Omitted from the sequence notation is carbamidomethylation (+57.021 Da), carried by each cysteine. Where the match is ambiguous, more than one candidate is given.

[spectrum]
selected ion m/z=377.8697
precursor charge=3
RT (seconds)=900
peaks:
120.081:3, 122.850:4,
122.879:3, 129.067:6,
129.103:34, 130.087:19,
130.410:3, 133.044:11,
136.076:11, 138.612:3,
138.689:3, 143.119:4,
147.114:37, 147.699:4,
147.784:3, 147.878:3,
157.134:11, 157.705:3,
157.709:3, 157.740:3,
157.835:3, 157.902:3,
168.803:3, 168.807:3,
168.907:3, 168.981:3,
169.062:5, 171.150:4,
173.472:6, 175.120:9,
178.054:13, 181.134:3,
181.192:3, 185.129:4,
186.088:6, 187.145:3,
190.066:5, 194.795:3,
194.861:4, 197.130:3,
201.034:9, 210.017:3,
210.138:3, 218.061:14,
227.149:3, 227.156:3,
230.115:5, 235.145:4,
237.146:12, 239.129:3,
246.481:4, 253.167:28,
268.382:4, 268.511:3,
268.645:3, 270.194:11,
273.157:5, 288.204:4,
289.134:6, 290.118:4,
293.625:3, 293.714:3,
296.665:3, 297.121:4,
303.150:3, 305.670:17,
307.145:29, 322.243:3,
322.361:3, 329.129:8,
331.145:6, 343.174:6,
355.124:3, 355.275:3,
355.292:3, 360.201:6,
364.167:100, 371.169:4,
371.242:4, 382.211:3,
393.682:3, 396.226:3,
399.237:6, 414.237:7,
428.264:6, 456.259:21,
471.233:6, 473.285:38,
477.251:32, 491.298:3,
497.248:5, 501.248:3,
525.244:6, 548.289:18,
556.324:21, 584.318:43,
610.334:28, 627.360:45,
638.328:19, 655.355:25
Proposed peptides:
1) LREGQAIGCK - 99%
Modifications: only the fixed ones | Molecular formula: C46H82N16O15S | Monoisotopic mass: 1130.5866 Da | Precursor mass error: +0.6 ppm | Bonds covered: 8 of 9 | Source protein: Large ribosomal subunit protein uL5 (rplE, Q1Q145) | Residues: 87-96 | Organism: Kuenenia stuttgartiensis
Peak labels: 364.167: y3, 627.360: a6, 584.318: b5, 147.114: y1, 129.103: y1-H2O, 477.251: y4, 307.145: y2, 253.167: b2-NH3, 655.355: b6, 556.324: a5, 456.259: b4, 638.328: b6-NH3, 130.087: y1-NH3, 548.289: y5, 218.061: internal GC, 133.044: imm(C(cam)), 270.194: b2, 157.134: internal AI-CO, 289.134: y2-H2O, 343.174: internal REG, 471.233: internal REGQ, 399.237: b3, 428.264: a4, 186.088: internal GQ, 331.145: internal IGC, 190.066: internal GC-CO, 185.129: internal AI, 371.242: a3, 290.118: y2-NH3, 382.211: b3-NH3, 501.248: y9-NH3++, 239.129: y4++

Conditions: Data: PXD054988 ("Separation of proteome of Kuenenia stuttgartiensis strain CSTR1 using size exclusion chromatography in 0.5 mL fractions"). Organism of origin: Candidatus Kuenenia stuttgartensis. Conditions of this sample: run type: fraction series; strain: CSTR1; material: cell extract; extract: size exclusion fraction F4 (0.5 mL); fraction: F4. Proteins were subjected to digestion with trypsin. The peptide ions were fragmented by HCD; the mass spectrometer was Orbitrap Fusion.